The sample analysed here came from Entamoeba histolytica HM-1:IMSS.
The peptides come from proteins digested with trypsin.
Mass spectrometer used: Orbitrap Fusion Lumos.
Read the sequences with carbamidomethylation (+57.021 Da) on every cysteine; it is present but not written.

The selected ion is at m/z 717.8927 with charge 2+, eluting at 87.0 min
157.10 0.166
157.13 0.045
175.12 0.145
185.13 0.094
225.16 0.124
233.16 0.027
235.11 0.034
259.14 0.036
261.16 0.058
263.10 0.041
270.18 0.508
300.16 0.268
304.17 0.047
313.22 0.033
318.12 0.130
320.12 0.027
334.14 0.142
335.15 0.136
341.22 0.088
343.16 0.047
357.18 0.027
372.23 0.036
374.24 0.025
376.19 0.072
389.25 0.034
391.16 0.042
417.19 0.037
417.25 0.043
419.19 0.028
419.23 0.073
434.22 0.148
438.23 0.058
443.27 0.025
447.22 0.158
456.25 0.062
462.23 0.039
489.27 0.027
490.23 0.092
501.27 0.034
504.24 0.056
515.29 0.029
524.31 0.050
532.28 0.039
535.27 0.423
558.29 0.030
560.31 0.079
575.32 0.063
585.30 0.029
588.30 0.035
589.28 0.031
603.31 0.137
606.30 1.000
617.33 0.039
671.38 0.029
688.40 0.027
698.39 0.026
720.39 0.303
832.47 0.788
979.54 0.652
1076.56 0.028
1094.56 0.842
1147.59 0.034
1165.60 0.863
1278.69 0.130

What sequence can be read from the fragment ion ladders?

Precursor at m/z 717.8927 and 2+, hence neutral mass 1433.771 Da.

y ladder as read from the C-terminus, with water plus a proton (19.018) as the base:
y1 175.12: +156.10 = R
y2 335.15: +160.03 = C(+57.02)
y3 434.22: +99.07 = V
y4 535.27: +101.05 = T
y5 606.30: +71.03 = A
y7 832.47: +226.17 = a gap consistent with L/I + L/I
y8 979.54: +147.07 = F
y9 1094.56: +115.02 = D
y10 1165.60: +71.04 = A
y11 1278.69: +113.09 = L/I
What is left from the last y ion to MH+: 156.09 = a gap that fits R, or G + V (order open)

b ladder as read from the N-terminus, with a proton (1.007) as the base:
b 157.10: +156.09 = a gap that fits R, or G + V (order open)
b 270.18: +113.08 = L/I
b 341.22: +71.04 = A
b 456.25: +115.03 = D
b 603.31: +147.06 = F

So far the sequence reads [gap 156.09]LADF[gap 226.17]ATVCR, with masses in place of the unread parts. I and L are not distinguished.

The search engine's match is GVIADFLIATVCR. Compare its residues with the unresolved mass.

- GV: calculated 156.090, observed 156.09
- LI: calculated 226.168, observed 226.17
Its calculated mass is 1433.770 Da, and the precursor gives 1433.771.

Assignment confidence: 99%
Annotation: 175.12 = y1, 335.15 = y2, 434.22 = y3, 535.27 = y4, 606.30 = y5, 832.47 = y7, 979.54 = y8, 1094.56 = y9, 1165.60 = y10, 1278.69 = y11, 157.10 = b2, 270.18 = b3, 341.22 = b4, 456.25 = b5, 603.31 = b6, 318.12 = y2-NH3, 417.19 = y3-NH3, 588.30 = y5-H2O, 589.28 = y5-NH3, 1076.56 = y9-H2O, 1147.59 = y10-H2O, 438.23 = b5-H2O, 585.30 = b6-H2O, 698.39 = b7-H2O, 313.22 = a4, 575.32 = a6, 157.13 = internal IA-CO, 185.13 = internal IA, 233.16 = internal FL-CO, 235.11 = internal DF-CO, 261.16 = internal FL, 263.10 = internal DF, 300.16 = internal IAD, 334.14 = internal ADF, 374.24 = internal FLI, 376.19 = internal DFL, 447.22 = internal IADF